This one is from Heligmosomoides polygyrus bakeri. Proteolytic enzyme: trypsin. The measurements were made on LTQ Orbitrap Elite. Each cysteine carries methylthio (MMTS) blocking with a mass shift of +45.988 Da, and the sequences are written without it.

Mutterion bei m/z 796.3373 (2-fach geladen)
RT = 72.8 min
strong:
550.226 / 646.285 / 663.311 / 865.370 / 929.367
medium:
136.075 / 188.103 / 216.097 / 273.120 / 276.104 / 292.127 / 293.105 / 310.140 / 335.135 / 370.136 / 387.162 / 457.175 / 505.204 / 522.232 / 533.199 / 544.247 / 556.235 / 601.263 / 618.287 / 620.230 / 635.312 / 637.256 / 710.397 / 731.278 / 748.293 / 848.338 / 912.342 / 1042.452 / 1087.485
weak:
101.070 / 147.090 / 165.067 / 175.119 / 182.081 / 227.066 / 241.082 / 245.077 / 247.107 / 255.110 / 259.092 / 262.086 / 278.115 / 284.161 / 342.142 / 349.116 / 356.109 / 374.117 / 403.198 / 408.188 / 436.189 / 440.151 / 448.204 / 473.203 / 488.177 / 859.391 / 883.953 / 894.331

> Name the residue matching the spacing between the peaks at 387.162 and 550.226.
Delta = 163.064; match: tyrosine (Y) (residue mass 163.063).

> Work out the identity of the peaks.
[(182.081, "y1"), (310.140, "y2"), (457.175, "y3"), (929.367, "y8"), (1042.452, "y9"), (216.097, "b2"), (273.120, "b3"), (387.162, "b4"), (550.226, "b5"), (663.311, "b6"), (292.127, "y2-H2O"), (440.151, "y3-NH3"), (865.370, "y8-CH4SO"), (912.342, "y8-NH3"), (255.110, "b3-H2O"), (370.136, "b4-NH3"), (533.199, "b5-NH3"), (646.285, "b6-NH3"), (188.103, "a2"), (522.232, "a5"), (635.312, "a6"), (262.086, "int NM[+15.9949]"), (276.104, "int M[+15.9949]Q"), (278.115, "int NY"), (335.135, "int GNY"), (349.116, "int SNM[+15.9949]"), (101.070, "imm(Q)"), (136.075, "imm(Y)")]

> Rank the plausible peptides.
NTGNYLPSSSNM[+15.9949]QY
Confidence: very likely, 95%

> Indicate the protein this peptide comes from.
Venom allergen/ancylostoma secreted protein-like 1 isoform 1 (G4XWW3), residues 317 to 330; the same sequence is also encoded elsewhere (other genes: 1).

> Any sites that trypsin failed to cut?
None.

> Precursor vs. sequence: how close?
Calculated m/z: 796.3383; error: -1.2 ppm.

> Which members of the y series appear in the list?
y1, y2, y3, y8 and y9.